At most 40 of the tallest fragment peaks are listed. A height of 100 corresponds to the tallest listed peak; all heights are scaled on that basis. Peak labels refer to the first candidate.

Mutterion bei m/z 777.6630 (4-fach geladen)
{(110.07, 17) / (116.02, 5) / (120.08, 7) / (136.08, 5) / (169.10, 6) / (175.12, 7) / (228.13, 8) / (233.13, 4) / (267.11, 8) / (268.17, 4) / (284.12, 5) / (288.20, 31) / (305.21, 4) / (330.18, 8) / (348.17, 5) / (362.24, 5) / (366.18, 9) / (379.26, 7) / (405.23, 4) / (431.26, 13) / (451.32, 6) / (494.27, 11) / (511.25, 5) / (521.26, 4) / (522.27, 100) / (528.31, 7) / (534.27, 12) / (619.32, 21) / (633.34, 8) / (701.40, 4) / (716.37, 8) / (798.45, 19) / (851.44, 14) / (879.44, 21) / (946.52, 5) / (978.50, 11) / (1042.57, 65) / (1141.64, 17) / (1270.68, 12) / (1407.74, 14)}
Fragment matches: 110.07 = H immonium, 120.08 = F immonium, 136.08 = Y immonium, 169.10 = internal-PA, 175.12 = y1, 228.13 = internal-IN, 267.11 = internal-HE, 268.17 = internal-PAV, 284.12 = internal-DPA, 288.20 = y2, 305.21 = whole tag, 348.17 = internal-VHE-18, 362.24 = b1, 366.18 = internal-VHE, 405.23 = internal-PAVH, 494.27 = a2, 511.25 = internal-PANID, 522.27 = b2, 534.27 = internal-PAVHE, 619.32 = b3, 633.34 = internal-PAVHEV, 701.40 = y6, 716.37 = b4, 798.45 = y7, 851.44 = a5, 879.44 = b5, 978.50 = b6, 1042.57 = y9, 1141.64 = y10, 1270.68 = y11, 1407.74 = y12
Potential peptides: {"[+304.2071]-GC[+57.0215]PPYVINLDPAVHEVPFPANIDIR": "99%"}
PTMs: a TMTpro tag on the N-terminus and carbamidomethylation on C2
Bond coverage: 14 of 24
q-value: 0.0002
Organism: Rattus norvegicus

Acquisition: The specimen is from Rattus norvegicus. Experimental condition: material: hippocampus; time: young adult (8 weeks old at start); tmt mix: ethanol gavage and water gavage rats; fraction: 3. Peptides were produced with trypsin as the protease. Instrument | Q Exactive HF.